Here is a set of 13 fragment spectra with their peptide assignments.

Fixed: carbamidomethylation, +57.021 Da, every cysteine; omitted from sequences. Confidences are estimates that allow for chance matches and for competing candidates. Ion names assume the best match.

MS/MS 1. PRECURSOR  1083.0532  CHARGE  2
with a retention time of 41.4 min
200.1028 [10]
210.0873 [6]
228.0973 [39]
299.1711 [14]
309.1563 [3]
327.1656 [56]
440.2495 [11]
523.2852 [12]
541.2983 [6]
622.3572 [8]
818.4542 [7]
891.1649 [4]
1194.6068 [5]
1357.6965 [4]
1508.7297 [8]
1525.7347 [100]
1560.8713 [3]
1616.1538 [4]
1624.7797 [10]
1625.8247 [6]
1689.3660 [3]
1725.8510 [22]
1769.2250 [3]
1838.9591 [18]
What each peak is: a2 200.1028, b2-H2O 210.0873, b2 228.0973, a3 299.1711, b3-H2O 309.1563, b3 327.1656, b4 440.2495, b5-H2O 523.2852, b5 541.2983, b6-H2O 622.3572, y7 818.4542, y13 1525.7347, y15 1725.8510
Call: [Acetyl]-NAVITVPAYFNDSQRQATK
Reliability: fairly confident
Chemical formula: C95H149N27O31
Precursor mass error: +0.3 ppm

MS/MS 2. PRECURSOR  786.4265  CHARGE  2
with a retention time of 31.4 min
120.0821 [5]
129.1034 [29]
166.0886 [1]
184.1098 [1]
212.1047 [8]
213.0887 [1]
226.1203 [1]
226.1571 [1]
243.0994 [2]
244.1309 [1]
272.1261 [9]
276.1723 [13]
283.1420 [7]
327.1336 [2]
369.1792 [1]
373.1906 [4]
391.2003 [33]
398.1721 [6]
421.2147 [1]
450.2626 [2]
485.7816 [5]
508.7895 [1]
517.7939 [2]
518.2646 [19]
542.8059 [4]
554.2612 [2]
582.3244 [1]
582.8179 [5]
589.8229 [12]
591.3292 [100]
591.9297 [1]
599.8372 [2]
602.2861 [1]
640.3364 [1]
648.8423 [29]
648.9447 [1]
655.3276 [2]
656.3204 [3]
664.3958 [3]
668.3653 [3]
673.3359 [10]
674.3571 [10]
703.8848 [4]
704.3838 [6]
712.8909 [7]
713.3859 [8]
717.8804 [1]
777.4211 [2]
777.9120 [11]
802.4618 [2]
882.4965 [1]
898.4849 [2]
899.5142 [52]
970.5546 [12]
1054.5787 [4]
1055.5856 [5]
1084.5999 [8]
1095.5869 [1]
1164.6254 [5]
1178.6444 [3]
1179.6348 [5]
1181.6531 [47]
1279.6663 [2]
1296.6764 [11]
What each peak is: immonium F 120.0821, y1 166.0886, int. PN-CO 184.1098, int. PN 212.1047, int. DP 213.0887, int. PK 226.1571, int. KD 244.1309, b2 276.1723, int. PNA 283.1420, int. DPN 327.1336, b3-H2O 373.1906, b3 391.2003, int. DPNA 398.1721, y4 421.2147, y8^2 450.2626, y9^2 485.7816, y5 518.2646, y10^2 542.8059, y11-H2O^2 582.3244, y11-NH3^2 582.8179, y11^2 591.3292, y12-NH3^2 640.3364, y12^2 648.8423, b6-H2O 655.3276, int. PNAPKR 664.3958, b12^2 668.3653, b6 673.3359, b13^2 703.8848, y13-NH3^2 704.3838, y13^2 712.8909, y13^2 iso1 713.3859, precursor-H2O^2 777.4211, precursor-NH3^2 777.9120, y7 802.4618, y8-NH3 882.4965, b8 898.4849, y8 899.5142, y9 970.5546, b9 1054.5787, b9 iso1 1055.5856, y10 1084.5999, y11-NH3 1164.6254, y11 1181.6531, y12-NH3 1279.6663, y12 1296.6764
Call: FKDPNAPKRPPSAF
Reliability: confident
Chemical formula: C73H110N20O19
Precursor mass error: +8.2 ppm

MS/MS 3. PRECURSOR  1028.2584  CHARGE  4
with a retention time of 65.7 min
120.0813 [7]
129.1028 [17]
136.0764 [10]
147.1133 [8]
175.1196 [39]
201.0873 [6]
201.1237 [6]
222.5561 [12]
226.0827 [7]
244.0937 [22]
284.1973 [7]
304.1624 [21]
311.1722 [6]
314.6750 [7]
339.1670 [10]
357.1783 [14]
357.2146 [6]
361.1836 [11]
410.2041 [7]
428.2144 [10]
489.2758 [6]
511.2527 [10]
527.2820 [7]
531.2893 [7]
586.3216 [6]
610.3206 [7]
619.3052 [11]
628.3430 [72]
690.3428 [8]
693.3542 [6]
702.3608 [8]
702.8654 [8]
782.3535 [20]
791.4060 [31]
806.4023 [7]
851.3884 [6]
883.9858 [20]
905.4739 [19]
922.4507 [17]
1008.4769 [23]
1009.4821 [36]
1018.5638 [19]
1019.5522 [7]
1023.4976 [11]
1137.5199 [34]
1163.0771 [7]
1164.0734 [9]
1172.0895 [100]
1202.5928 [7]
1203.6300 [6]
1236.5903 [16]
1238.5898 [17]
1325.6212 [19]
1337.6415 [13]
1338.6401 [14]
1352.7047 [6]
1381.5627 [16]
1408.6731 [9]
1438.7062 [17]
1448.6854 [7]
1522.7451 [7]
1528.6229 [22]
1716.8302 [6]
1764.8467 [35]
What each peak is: immonium Y 136.0764, y1 175.1196, y6^2 314.6750, int. GIAD 357.1783, int. KDL 357.2146, y3 361.1836, y5 531.2893, y6 628.3430, y7 791.4060, y8 922.4507, y9 1023.4976, b19-H2O^2 1164.0734, y12 1238.5898, y13 1325.6212, y14 1438.7062
Call: [Carbamyl]-TTYNSIMKCDIDIRKDLYANNVLSGGTTMYPGIADR
Reliability: fairly confident
Chemical formula: C175H281N49O59S3
Precursor mass error: +9.4 ppm

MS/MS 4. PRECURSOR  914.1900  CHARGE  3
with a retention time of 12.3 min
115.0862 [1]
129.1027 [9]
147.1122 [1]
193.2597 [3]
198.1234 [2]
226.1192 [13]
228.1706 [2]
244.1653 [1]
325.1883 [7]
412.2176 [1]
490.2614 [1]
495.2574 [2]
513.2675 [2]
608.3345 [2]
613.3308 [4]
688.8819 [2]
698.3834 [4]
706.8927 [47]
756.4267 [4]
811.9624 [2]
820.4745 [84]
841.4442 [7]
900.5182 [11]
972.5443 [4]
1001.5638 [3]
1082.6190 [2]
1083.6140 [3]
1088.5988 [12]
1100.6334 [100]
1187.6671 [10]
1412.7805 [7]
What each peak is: int. PQ-CO 198.1234, int. PQ 226.1192, int. KV 228.1706, int. VPQ 325.1883, int. PQVS 412.2176, y4 490.2614, int. PQVST 513.2675, y13-NH3^2 698.3834, y13^2 706.8927, y14^2 756.4267, y15-NH3^2 811.9624, y15^2 820.4745, y8 900.5182, y9 1001.5638, y10 1088.5988, y11 1187.6671, y13 1412.7805
Call: [Acetyl]-NALLVRYTKKVPQVSTPTLVEVSR
Reliability: fairly confident
Chemical formula: C123H210N34O36
Precursor mass error: -6.0 ppm
Protein match: Albumin (ALB, P02768)
Species: Homo sapiens

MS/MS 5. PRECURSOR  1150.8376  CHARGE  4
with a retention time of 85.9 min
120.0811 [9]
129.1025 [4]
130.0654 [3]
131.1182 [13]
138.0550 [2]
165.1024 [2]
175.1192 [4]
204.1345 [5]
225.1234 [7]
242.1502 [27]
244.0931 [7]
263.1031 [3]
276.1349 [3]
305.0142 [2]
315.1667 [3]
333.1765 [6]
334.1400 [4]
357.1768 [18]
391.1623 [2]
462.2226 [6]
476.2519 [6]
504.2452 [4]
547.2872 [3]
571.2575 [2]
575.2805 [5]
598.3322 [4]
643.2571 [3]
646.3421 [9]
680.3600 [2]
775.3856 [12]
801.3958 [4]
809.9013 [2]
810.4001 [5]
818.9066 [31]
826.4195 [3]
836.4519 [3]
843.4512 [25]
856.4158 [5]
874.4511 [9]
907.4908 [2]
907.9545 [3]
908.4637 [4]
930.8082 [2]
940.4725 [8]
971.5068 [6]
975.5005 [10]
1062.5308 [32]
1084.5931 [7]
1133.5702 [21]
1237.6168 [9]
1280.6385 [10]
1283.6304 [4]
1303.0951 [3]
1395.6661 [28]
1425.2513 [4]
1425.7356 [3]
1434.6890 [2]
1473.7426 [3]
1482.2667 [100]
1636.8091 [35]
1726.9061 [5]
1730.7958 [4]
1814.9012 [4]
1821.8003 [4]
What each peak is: immonium F 120.0811, y1-H2O 129.1025, y2 204.1345, int. IQ 242.1502, int. QD 244.0931, int. DF 263.1031, y3-H2O 315.1667, y3 333.1765, int. DFA 334.1400, int. NLE 357.1768, int. QDF 391.1623, y4 462.2226, int. LQDF 504.2452, y6 646.3421, y7 775.3856, y15-H2O^2 809.9013, y15-NH3^2 810.4001, y15^2 818.9066, y8 874.4511, y9 975.5005, y10 1062.5308, y11 1133.5702, y12 1280.6385, y13 1395.6661, y15 1636.8091
Call: [Acetyl]-EMEAKQNLERHISTLNIQLSDSKKKLQDFASTVEALEEGK
Reliability: fairly confident
Chemical formula: C197H327N55O69S
Precursor mass error: -6.0 ppm
Protein match: Myosin-11 (MYH11, P35749)
Species: Homo sapiens

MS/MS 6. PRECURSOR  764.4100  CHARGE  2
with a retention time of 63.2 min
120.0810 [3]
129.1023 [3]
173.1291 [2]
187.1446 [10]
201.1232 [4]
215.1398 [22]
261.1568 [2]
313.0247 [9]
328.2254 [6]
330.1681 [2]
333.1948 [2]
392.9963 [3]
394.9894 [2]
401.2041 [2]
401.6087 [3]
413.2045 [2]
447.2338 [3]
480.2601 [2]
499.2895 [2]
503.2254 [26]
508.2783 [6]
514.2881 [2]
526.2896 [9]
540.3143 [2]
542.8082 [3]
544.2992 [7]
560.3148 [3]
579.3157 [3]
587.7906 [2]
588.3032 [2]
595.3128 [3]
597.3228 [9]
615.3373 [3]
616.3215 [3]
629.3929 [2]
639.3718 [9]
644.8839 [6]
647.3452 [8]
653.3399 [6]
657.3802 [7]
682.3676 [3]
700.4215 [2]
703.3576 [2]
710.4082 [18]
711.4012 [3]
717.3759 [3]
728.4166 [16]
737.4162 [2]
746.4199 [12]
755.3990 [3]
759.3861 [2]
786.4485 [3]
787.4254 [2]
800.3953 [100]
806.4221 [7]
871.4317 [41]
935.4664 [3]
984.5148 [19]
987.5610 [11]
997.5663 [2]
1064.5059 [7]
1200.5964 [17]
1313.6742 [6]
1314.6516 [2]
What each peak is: int. LS-CO 173.1291, a2 187.1446, int. LS 201.1232, b2 215.1398, b3 328.2254, int. LSE 330.1681, int. SELA 401.2041, y4 503.2254, b5-H2O 526.2896, b5 544.2992, b6-H2O 639.3718, b6 657.3802, a7 700.4215, b7-H2O 710.4082, b7 728.4166, precursor-H2O^2 755.3990, y7 800.3953, y8 871.4317, y9 984.5148, y11 1200.5964, y12 1313.6742
Call: TILSELAPSLPSYH
Reliability: fairly confident
Chemical formula: C70H110N16O22
Precursor mass error: +4.8 ppm
Protein match: COMM domain-containing protein 2 (COMMD2, Q86X83)
Species: Homo sapiens

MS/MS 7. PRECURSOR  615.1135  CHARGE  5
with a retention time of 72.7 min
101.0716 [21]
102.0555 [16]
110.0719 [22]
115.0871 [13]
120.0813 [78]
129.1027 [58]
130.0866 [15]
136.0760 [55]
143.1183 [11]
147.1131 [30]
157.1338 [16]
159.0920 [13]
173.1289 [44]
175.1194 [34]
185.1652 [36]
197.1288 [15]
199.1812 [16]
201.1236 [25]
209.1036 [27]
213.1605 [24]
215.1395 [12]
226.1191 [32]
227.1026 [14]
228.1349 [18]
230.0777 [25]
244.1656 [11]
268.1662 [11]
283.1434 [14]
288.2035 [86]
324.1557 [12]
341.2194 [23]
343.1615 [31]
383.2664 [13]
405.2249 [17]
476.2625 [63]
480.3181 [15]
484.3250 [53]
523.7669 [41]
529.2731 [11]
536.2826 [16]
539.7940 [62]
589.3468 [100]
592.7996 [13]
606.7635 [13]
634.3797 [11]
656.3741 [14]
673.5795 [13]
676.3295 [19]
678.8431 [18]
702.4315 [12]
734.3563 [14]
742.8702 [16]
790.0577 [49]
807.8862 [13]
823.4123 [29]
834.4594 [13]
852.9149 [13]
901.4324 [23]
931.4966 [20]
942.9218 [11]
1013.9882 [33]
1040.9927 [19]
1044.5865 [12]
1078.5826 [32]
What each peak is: immonium Q 101.0716, immonium E 102.0555, immonium H 110.0719, immonium F 120.0813, y1-H2O 129.1027, y1-NH3 130.0866, immonium Y 136.0760, y1 147.1131, int. PV 197.1288, b2 209.1036, int. PQ 226.1191, int. LN 228.1349, int. ND 230.0777, y2 244.1656, int. APV 268.1662, y3 341.2194, int. LND 343.1615, b4 405.2249, b5 476.2625, y9^2 539.7940, b6 589.3468, y5 634.3797, y17^3 676.3295, y11^2 678.8431, b7 702.4315, y12-NH3^2 734.3563, y12^2 742.8702, y7 834.4594, y15^2 901.4324, b9 931.4966, y17^2 1013.9882, b10 1044.5865, y9 1078.5826
Call: HAPVALLNDIPQSTEQYDPFAEHRPPK picked at isotope +1
Reliability: fairly confident
Chemical formula: C138H208N38O42
Protein match: Splicing factor 3B subunit 1 (SF3B1, O75533)
Species: Homo sapiens

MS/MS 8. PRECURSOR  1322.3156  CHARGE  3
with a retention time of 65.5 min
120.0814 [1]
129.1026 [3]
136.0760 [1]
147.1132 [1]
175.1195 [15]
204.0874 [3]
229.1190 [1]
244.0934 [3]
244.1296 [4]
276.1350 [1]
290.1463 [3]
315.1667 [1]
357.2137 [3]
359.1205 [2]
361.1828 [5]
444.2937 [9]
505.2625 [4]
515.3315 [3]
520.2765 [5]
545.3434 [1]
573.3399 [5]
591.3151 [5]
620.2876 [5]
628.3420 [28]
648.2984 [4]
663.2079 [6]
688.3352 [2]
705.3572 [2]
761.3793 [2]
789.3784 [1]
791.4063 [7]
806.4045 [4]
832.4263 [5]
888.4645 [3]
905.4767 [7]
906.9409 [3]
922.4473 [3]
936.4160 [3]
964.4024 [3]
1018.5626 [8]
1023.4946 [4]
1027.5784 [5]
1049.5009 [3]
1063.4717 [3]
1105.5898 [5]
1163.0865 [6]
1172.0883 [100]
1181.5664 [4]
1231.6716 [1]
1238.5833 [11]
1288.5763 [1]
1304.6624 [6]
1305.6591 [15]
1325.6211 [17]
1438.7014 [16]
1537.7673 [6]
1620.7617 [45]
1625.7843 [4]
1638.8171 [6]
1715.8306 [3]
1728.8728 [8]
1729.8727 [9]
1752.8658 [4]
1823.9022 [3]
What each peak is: immonium F 120.0814, immonium Y 136.0760, y1 175.1195, int. DI 229.1190, int. KD 244.1296, y2 290.1463, int. NSI 315.1667, int. KDL 357.2137, y3 361.1828, int. KDLY 520.2765, y6 628.3420, y7 791.4063, y8 922.4473, y9 1023.4946, y22-H2O^2 1163.0865, y22^2 1172.0883, y11 1181.5664, y12 1238.5833, y13 1325.6211, y14 1438.7014, y15 1537.7673, y16 1638.8171, y17 1752.8658, y18 1823.9022
Call: [Acetyl]-TFNSIMKCDVDIRKDLYANTVLSGGTTMYPGIADR
Reliability: fairly confident
Chemical formula: C171H274N46O56S3
Precursor mass error: +2.0 ppm

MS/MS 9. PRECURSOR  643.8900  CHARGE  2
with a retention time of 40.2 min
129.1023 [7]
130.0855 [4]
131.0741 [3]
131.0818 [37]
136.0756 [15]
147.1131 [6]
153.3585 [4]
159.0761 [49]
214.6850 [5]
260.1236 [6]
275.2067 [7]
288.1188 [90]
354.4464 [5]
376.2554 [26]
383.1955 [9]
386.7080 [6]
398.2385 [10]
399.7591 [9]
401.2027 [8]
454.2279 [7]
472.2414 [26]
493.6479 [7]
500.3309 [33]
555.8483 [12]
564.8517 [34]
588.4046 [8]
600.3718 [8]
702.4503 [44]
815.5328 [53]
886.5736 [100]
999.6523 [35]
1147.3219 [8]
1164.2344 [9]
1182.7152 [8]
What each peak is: y1-H2O 129.1023, y1-NH3 130.0855, a2 131.0818, y1 147.1131, b2 159.0761, a3 260.1236, y2 275.2067, b3 288.1188, y3 376.2554, b4-H2O 383.1955, int. ALNV 398.2385, y7-NH3^2 399.7591, b4 401.2027, b5-H2O 454.2279, b5 472.2414, y9^2 500.3309, y10-H2O^2 555.8483, y10^2 564.8517, y5 588.4046, y11^2 600.3718, y6 702.4503, y7 815.5328, y8 886.5736, y9 999.6523, y11-NH3 1182.7152
Call: SAELALNVITKK
Reliability: confident
Chemical formula: C57H103N15O18
Precursor mass error: +3.8 ppm
Protein match: Cyclin-H (CCNH, P51946)
Species: Homo sapiens

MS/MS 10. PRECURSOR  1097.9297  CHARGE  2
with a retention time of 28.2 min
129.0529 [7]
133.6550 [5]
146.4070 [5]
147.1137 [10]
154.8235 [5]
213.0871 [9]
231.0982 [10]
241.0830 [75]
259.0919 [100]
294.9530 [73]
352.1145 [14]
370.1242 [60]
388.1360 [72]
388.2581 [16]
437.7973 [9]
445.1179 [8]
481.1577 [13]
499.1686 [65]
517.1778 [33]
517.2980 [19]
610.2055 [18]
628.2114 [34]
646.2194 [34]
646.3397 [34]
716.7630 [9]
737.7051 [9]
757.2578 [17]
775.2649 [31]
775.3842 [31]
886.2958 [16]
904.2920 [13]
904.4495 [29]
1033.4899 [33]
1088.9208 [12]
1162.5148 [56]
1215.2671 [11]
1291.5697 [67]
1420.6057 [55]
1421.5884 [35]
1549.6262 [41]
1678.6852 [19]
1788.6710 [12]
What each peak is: y1 147.1137, a2 231.0982, b2-H2O 241.0830, b2 259.0919, b3-H2O 370.1242, b3 388.1360, y3 388.2581, b4-H2O 499.1686, b4 517.1778, y4 517.2980, b5-H2O 628.2114, b5 646.2194, y5 646.3397, b6-H2O 757.2578, b6 775.2649, y6 775.3842, b7-H2O 886.2958, b7 904.2920, precursor-H2O^2 1088.9208, y9 1162.5148, y10 1291.5697, y11 1420.6057, y12 1549.6262, y13 1678.6852
Call: EEEEEEEEEEEEEEQIK
Reliability: confident
Chemical formula: C87H131N19O47
Precursor mass error: +0.2 ppm
Protein match: Protein FAM9A (FAM9A, Q8IZU1)
Species: Homo sapiens

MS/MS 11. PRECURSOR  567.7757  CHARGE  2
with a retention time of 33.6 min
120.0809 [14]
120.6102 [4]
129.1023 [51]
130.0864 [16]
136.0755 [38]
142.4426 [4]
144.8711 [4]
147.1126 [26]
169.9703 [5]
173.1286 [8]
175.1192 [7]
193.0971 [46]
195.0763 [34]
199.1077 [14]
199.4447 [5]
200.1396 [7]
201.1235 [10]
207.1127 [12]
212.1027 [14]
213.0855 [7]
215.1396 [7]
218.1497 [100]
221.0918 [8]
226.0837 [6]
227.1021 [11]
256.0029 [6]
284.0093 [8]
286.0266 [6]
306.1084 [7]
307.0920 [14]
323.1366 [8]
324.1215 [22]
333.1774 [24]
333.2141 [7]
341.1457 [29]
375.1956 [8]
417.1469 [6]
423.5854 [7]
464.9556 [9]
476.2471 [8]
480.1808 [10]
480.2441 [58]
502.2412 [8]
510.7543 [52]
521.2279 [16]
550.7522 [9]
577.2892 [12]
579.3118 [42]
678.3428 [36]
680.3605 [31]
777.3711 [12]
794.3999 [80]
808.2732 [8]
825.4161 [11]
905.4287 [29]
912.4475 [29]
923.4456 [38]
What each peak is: immonium F 120.0809, y1-H2O 129.1023, y1-NH3 130.0864, y1 147.1126, b2-NH3 195.0763, int. PQ[Deamidated]-CO 199.1077, y2-H2O 200.1396, y2-NH3 201.1235, b2 212.1027, y2 218.1497, int. PQ[Deamidated] 227.1021, b3-H2O 323.1366, b3-NH3 324.1215, y3 333.1774, b3 341.1457, y4 480.2441, y9-NH3^2 502.2412, y9^2 510.7543, y5 579.3118, y6 680.3605, y7-NH3 777.3711, y7 794.3999, y8-H2O 905.4287, y8 923.4456
Call: NPQ[Deamidated]NTVFDAK
Reliability: confident
Chemical formula: C49H75N13O18
Precursor mass error: +1.4 ppm

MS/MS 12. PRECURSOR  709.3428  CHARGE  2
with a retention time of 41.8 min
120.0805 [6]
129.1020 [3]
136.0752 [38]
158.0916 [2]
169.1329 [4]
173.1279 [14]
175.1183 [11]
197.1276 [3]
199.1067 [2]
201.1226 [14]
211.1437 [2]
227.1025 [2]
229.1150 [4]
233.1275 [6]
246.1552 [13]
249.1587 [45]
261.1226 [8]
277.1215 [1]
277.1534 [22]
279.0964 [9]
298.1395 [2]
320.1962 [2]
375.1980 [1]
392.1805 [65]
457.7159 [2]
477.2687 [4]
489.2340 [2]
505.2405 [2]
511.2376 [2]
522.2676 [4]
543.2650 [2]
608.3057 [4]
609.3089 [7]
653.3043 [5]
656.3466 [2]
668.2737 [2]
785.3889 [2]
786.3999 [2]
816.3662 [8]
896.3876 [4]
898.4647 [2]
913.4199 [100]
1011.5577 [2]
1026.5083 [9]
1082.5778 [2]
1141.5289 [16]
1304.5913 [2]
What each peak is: immonium F 120.0805, immonium Y 136.0752, y1-NH3 158.0916, y1 175.1183, int. DI-CO 201.1226, int. IP 211.1437, int. DI 229.1150, int. PY-CO 233.1275, y2 246.1552, a2 249.1587, int. PY 261.1226, b2 277.1534, int. YD 279.0964, y3 375.1980, b3 392.1805, int. YDIP 489.2340, y4-NH3 505.2405, y4 522.2676, y5 653.3043, int. PYMFE 668.2737, y6 816.3662, y7-NH3 896.3876, y7 913.4199, y8 1026.5083, y9 1141.5289, y10 1304.5913
Call: LYDIPYMFEAR
Reliability: confident
Chemical formula: C67H96N14O18S
Precursor mass error: -2.6 ppm
Protein match: Staphylococcal nuclease domain-containing protein 1 (SND1, Q7KZF4)
Species: Homo sapiens

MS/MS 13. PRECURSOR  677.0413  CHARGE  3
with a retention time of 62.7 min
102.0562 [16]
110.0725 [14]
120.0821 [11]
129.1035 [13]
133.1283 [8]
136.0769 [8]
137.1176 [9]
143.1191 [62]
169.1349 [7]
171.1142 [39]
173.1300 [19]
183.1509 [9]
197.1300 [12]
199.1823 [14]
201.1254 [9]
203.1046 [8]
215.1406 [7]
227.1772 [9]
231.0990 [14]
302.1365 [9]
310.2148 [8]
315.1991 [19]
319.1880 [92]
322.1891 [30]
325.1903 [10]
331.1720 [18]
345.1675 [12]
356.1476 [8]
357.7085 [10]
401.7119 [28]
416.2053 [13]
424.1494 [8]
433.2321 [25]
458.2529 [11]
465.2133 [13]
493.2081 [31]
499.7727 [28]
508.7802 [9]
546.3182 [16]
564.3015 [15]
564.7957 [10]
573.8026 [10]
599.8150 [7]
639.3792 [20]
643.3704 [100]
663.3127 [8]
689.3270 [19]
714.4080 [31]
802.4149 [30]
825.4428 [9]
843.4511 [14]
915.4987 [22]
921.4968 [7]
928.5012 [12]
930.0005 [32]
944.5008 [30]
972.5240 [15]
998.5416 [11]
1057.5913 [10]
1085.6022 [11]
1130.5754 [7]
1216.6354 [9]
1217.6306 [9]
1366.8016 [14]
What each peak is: immonium E 102.0562, immonium H 110.0725, a2 143.1191, int. PV-CO 169.1349, b2 171.1142, int. PV 197.1300, int. LL-CO 199.1823, y2-NH3 201.1254, int. LT 215.1406, int. LL 227.1772, int. TE 231.0990, int. TEA 302.1365, int. PVL 310.2148, y3 315.1991, y6^2 322.1891, int. PEE 356.1476, y7^2 357.7085, y6 643.3704, b6 663.3127, int. PEEHPV 689.3270, y7 714.4080, y8-H2O 825.4428, y8 843.4511, y17-NH3^2 921.4968, y17^2 930.0005, y9 944.5008, b9 972.5240, y10 1057.5913, b10 1085.6022, y13 1366.8016
Call: VAPEEHPVLLTEATLNPKA
Reliability: fairly confident
Chemical formula: C91H149N23O29
Precursor mass error: +6.4 ppm
Protein match: POTE ankyrin domain family member F (POTEF, A5A3E0)
Species: Homo sapiens

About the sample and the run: The sample under study is from Homo sapiens. Dissociation method: HCD.